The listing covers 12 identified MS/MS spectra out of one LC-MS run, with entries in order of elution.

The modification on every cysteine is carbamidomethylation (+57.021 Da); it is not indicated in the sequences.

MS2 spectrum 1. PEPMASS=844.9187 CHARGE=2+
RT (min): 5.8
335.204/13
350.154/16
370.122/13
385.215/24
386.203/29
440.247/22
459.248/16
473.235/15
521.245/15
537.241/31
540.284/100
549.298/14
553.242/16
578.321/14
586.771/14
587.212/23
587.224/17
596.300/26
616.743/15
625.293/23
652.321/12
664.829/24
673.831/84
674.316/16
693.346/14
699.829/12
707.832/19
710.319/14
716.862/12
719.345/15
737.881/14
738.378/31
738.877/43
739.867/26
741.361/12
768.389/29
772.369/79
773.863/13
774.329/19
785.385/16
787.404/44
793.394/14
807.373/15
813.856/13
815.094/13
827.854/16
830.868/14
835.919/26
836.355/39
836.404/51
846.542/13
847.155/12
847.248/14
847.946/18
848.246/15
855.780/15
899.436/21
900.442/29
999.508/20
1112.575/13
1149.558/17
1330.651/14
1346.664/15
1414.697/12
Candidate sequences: {"DVKPHNVMIDHQQK": 0.99}
Modifications: none
Matched intensity: 40%
Ions assigned: y3-H2O+ 385.215, y3-NH3+ 386.203, b4+ 440.247, y4+ 540.284, y10++ 625.293, y11-H2O++ 664.829, y11++ 673.831, b6-NH3+ 674.316, b12++ 707.832, y12++ 737.881, y6+ 768.389, y13++ 787.404, parent-H2O++ 835.919, parent-NH3++ 836.404, y7+ 899.436, b10+ 1149.558, y11+ 1346.664, b12+ 1414.697

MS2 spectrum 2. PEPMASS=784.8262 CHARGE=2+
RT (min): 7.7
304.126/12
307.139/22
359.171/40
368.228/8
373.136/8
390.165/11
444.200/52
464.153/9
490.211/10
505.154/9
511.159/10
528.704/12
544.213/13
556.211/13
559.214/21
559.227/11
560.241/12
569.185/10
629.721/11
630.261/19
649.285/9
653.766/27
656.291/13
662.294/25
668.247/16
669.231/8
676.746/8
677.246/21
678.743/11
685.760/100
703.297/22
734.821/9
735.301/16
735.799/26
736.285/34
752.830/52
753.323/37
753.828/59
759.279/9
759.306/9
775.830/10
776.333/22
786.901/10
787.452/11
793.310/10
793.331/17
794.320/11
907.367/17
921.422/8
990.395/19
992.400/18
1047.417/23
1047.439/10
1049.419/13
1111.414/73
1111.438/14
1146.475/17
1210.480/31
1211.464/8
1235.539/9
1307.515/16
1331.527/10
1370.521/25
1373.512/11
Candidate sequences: {"VVCVGM(ox)NYADHCK": 0.99}
Modifications: oxidation on M6
Matched intensity: 50%
Ions assigned: y2+ 307.139, b3+ 359.171, y3+ 444.200, y9++ 556.211, y4+ 559.227, y5+ 630.261, y11-CH4SO++ 653.766, b6+ 662.294, y11-H2O++ 676.746, y11-NH3++ 677.246, y11++ 685.760, y12-CH4SO++ 703.297, y12++ 735.301, y12++ M+1 735.799, parent-CH4SO++ 752.830, b7-NH3+ 759.306, parent-H2O++ 775.830, b7+ 776.333, y6+ 793.331, y7+ 907.367, y9-CH4SO+ 1047.417, y9+ 1111.438, y10+ 1210.480, y11+ 1370.521

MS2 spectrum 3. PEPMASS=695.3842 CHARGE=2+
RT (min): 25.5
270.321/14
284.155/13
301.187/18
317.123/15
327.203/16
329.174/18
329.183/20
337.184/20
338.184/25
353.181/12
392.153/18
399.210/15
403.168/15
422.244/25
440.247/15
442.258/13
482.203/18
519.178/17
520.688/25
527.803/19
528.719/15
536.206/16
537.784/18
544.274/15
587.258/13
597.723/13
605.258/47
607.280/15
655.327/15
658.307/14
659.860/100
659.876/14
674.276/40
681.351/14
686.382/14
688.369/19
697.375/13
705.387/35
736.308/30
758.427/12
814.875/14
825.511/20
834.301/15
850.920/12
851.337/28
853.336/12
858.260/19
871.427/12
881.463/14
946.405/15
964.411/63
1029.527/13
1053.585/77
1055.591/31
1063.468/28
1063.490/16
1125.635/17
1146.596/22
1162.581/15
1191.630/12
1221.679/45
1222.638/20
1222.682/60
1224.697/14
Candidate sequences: {"APPAPLASAPSSVPK": 0.90}
Modifications: none
Matched intensity: 21%
Ions assigned: b4+ 337.184, y14++ 659.876, parent-H2O++ 686.382, b8+ 705.387, b12-H2O+ 1029.527, y11+ 1053.585, b13+ 1146.596, y13+ 1221.679, y13+ M+1 1222.682

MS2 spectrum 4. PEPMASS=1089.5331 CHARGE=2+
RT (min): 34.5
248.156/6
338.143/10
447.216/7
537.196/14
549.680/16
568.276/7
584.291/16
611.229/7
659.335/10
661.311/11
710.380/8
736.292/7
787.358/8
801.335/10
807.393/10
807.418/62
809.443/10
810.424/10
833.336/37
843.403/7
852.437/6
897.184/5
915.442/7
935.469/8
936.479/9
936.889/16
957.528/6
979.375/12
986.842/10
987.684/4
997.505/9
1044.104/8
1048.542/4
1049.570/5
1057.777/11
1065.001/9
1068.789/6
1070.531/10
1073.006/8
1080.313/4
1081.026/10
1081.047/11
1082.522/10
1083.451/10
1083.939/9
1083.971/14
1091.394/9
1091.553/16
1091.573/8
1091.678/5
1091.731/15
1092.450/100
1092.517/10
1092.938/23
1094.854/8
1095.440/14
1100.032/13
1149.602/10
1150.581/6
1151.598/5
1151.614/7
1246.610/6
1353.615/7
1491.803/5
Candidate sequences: {"QGASGGNTQEVTLQPGEYITK": 0.90}
Modifications: none
Matched intensity: 19%
Ions assigned: y2+ 248.156, y6+ 710.380, b9+ 801.335, y7+ 807.418, y15-NH3++ 852.437, y8+ 935.469, y8+ M+1 936.479, y9+ 1048.542, parent-NH3++ 1081.026, y10+ 1149.602, b14-H2O+ 1353.615

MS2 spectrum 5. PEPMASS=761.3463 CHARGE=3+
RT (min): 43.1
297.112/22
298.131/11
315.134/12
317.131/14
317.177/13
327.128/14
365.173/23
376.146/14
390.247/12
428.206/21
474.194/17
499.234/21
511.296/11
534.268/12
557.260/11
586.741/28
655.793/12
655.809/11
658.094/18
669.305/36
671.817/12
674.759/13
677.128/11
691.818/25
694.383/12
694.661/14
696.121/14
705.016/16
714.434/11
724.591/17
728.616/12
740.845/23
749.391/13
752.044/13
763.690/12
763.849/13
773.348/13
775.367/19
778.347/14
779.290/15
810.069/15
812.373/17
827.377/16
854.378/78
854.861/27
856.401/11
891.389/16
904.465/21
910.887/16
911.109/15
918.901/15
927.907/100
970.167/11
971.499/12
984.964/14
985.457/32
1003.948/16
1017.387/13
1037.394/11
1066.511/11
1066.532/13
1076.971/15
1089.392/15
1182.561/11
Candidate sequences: {"EGQIFYYAEDYHQQYLSK": 0.90}
Modifications: none
Matched intensity: 24%
Ions assigned: b3+ 315.134, b4+ 428.206, y10++ 655.809, y6-NH3+ 749.391, y12-H2O++ 763.849, y13++ 854.378, y14-H2O++ 918.901, y14++ 927.907, y8+ 1066.532

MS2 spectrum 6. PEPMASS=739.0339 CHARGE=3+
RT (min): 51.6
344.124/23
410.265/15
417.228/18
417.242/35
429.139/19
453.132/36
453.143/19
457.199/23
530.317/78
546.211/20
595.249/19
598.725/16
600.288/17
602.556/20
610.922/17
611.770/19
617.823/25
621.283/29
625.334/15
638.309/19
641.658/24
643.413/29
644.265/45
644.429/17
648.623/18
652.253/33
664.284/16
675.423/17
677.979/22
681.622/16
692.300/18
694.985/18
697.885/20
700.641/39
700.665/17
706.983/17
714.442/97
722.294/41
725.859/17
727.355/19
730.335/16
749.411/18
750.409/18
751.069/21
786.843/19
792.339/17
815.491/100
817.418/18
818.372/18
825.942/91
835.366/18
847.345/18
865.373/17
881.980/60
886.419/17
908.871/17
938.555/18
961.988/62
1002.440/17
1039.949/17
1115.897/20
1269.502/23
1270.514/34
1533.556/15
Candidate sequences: {"EYCLGPTHEEAITALIAAQK": 0.90}
Modifications: only the fixed ones
Matched intensity: 36%
Ions assigned: y4+ 417.242, b3+ 453.143, y5+ 530.317, y6+ 643.413, b11++ 644.265, y13++ 697.885, y7+ 714.442, b14++ 786.843, y8+ 815.491, y17++ 881.980, y18++ 961.988, b11-H2O+ 1269.502, b11-H2O+ M+1 1270.514

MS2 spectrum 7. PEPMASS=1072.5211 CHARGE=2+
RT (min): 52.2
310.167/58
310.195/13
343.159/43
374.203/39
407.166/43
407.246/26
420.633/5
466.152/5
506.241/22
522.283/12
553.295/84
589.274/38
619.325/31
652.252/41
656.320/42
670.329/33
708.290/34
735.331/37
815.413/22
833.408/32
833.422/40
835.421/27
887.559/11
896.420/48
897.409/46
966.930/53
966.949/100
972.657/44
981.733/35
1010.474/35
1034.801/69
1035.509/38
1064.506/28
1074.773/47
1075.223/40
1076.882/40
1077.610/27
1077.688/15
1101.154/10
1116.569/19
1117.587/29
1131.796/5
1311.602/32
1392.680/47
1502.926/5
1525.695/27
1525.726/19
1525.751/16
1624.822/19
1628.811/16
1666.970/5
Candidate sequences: {"VICFVDVSTLNVEDKDYK": 0.90}
Modifications: only the fixed ones
Matched intensity: 27%
Ions assigned: internal NVE 343.159, y4+ 553.295, b5+ 619.325, y11++ 656.320, b7-H2O+ 815.413, b7+ 833.422, y7+ 896.420, y8+ 1010.474, b10-H2O+ 1116.569, y12-H2O+ 1392.680, y13+ 1525.726, y14+ 1624.822

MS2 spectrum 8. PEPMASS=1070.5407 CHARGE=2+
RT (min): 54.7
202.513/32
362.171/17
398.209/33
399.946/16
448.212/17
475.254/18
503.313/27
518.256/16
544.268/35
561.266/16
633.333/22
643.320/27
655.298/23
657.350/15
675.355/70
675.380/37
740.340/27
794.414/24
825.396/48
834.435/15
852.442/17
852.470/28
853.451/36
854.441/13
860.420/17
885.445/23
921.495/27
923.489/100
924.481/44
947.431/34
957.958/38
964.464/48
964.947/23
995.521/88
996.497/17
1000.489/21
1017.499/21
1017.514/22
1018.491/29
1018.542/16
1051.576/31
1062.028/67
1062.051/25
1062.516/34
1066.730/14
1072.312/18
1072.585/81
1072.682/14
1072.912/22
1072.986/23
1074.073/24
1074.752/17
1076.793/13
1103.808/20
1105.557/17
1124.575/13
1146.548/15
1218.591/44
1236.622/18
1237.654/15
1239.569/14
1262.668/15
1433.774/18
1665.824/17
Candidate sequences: {"IVFDSIDNLEAAPHDIGSVK": 0.90}
Modifications: none
Matched intensity: 28%
Ions assigned: b4+ 475.254, y5+ 503.313, b5-H2O+ 544.268, b6-H2O+ 657.350, b6+ 675.380, y8-H2O+ 834.435, y8+ 852.470, y9+ 923.489, y18++ 964.464, b9-NH3+ 1000.489, b9+ 1017.514, parent-NH3++ 1062.028, y11-H2O+ 1105.557, b10+ 1146.548, y12+ 1236.622, y16+ 1665.824

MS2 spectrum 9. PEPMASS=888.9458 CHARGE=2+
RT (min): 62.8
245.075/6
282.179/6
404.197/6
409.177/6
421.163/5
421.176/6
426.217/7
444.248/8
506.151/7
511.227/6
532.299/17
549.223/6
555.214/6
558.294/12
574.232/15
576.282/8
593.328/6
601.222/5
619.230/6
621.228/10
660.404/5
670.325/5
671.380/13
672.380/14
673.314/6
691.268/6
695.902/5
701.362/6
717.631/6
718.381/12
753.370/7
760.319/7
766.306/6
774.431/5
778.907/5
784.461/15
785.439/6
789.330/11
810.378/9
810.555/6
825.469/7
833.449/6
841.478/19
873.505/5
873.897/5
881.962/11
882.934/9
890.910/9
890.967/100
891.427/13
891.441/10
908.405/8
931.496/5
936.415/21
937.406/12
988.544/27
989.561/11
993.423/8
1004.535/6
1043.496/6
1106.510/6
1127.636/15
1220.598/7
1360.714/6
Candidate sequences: {"AVTCDELFGIINPATR": 0.90}
Modifications: only the fixed ones
Matched intensity: 25%
Ions assigned: y4+ 444.248, internal TCDE 506.151, y5+ 558.294, y6+ 671.380, y13++ 753.370, y7+ 784.461, b7+ 789.330, y8+ 841.478, a8+ 908.405, b8+ 936.415, y9+ 988.544, b9+ 993.423, b10+ 1106.510

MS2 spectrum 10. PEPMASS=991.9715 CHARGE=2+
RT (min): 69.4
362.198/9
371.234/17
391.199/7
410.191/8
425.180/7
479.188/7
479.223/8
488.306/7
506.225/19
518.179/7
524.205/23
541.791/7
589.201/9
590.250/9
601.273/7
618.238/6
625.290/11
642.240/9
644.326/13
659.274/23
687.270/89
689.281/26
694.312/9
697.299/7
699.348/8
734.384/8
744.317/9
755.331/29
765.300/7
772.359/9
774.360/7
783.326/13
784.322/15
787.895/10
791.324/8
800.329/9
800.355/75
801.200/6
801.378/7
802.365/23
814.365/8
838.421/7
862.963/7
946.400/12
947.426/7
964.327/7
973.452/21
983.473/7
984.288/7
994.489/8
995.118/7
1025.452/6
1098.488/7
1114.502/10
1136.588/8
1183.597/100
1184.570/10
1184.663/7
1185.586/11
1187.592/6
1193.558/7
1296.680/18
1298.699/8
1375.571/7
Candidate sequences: {"DFFNYLPLSNQDSAPVR": 0.90}
Modifications: none
Matched intensity: 47%
Ions assigned: y3+ 371.234, b4+ 524.205, y6+ 644.326, a5+ 659.274, b5+ 687.270, a6+ 772.359, b6-NH3+ 783.326, b6+ 800.355, y9+ 973.452, parent-NH3++ 983.473, y11+ 1183.597, b10-H2O+ 1193.558, y12+ 1296.680

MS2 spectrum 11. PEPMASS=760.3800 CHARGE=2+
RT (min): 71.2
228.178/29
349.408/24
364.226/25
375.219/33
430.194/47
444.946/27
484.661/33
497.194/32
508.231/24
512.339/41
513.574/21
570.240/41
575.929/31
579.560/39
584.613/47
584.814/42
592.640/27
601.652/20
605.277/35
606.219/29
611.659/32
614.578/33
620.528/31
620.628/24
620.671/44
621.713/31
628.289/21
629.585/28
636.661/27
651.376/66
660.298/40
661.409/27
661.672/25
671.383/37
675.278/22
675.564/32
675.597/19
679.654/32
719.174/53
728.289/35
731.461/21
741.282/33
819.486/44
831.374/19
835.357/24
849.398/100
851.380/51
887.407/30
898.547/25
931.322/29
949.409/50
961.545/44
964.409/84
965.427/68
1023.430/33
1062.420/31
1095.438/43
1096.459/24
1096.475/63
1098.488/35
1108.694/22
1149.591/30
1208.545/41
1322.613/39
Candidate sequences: {"VVILMDPFDDDLK": 0.90}
Modifications: none
Matched intensity: 15%
Ions assigned: y3+ 375.219, y5+ 605.277, b6+ 671.383, y7-H2O+ 831.374, y7+ 849.398, y8+ 964.409, y10+ 1208.545

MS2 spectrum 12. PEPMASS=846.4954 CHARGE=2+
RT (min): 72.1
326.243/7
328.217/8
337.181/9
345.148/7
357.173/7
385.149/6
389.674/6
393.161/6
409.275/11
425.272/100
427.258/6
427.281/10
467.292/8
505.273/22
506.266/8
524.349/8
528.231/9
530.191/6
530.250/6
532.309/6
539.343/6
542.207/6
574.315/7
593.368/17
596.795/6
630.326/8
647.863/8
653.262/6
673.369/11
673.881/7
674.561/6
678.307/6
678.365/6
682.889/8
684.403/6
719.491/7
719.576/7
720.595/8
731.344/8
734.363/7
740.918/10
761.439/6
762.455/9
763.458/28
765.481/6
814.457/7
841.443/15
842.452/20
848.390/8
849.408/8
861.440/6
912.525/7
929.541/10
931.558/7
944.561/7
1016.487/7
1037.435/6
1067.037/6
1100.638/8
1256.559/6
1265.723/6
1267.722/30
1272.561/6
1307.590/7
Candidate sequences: {"LVLTPPAAPAPAPAPPLV": 0.90}
Modifications: none
Matched intensity: 40%
Ions assigned: b3+ 326.243, y3+ 328.217, b4-H2O+ 409.275, y4+ 425.272, internal PPAAPA 505.273, b5+ 524.349, y6+ 593.368, b8+ 763.458, y10+ 929.541, b10+ 931.558, y14+ 1265.723, b14+ 1267.722

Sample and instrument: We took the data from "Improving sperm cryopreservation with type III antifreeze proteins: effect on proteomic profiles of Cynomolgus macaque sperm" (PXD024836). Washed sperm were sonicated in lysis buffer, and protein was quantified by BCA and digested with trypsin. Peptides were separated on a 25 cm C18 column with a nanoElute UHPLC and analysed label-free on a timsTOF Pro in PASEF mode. Sample conditions: organism: Macaca fascicularis; material: sperm. The protease used was trypsin. The instrument in this experiment was timsTOF Pro.